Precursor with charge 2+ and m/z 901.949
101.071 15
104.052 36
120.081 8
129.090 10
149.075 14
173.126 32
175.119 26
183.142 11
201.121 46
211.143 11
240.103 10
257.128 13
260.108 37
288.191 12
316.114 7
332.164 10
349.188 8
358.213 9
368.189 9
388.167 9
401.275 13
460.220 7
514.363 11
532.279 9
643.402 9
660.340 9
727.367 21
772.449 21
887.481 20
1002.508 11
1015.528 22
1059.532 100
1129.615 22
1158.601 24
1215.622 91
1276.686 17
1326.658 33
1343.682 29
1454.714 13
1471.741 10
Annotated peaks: y1 (175.12), y4 (514.36), y6 (772.45), y7 (887.48), y8 (1002.51), y9 (1059.53), y10 (1158.60), y11 (1215.62), y12 (1343.68), y13 (1471.74), b2 (201.12), b3 (332.16), b4 (460.22), y12-NH3 (1326.66), y13-NH3 (1454.71), y13-H2O^2 (727.37), a2 (173.13), int MQ (260.11), int MQQ (388.17), imm Q (101.07), imm M (104.05)
Sequence: SLMQQGVGDDEELLLR
Certainty: 99%
Could also be: none in contention
Chemical formula: C75H127N21O28S; Cleavages seen: 11 of 15; From protein: FERM domain containing kindlin 3 (FERMT3, A0A8V0X5F9); Position in protein: 294-309; Taxon: Gallus gallus; Neutral mass: 1801.883 Da

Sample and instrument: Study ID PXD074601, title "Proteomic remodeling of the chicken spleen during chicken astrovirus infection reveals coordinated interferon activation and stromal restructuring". organism=Gallus gallus. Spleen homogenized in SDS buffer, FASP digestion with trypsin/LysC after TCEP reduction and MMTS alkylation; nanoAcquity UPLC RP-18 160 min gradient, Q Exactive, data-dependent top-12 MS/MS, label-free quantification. Sample conditions: strain: specific-pathogen-free White Leghorn; material: spleen; time: 4 days post-infection. Protein cleavage by trypsin. Which instrument? Q Exactive.